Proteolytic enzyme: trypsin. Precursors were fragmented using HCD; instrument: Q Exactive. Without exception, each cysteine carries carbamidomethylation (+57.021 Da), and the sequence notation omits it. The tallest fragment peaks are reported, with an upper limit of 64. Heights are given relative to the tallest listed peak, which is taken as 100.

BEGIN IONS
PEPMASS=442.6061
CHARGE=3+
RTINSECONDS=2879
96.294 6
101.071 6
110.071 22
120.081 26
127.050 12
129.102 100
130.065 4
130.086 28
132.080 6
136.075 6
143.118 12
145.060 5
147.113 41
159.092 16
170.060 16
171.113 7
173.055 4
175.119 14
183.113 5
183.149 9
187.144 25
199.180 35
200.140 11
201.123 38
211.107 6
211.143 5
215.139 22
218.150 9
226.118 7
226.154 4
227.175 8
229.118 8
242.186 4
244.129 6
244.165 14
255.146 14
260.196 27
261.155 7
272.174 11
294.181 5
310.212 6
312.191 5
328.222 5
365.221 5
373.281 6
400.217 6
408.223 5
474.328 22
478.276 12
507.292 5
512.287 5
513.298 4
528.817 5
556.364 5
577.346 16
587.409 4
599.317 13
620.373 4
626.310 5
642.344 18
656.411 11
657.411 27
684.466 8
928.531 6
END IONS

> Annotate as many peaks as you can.
147.113 y1; 260.196 y2; 373.281 y3; 187.144 y3²⁺; 474.328 y4; 587.409 y5; 684.466 y6; 928.531 y8; 528.817 y9²⁺; 171.113 b2; 513.298 b5; 642.344 b6; 129.102 y1-H2O; 130.086 y1-NH3; 143.118 a2; 242.186 a3; 294.181 int. PLT-H2O; 310.212 int. LTL-H2O; 312.191 int. PLT; 328.222 int. LTL; 400.217 int. GVKD

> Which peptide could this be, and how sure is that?
LGVKDEPLTLLK
Reliability: near certain, 99%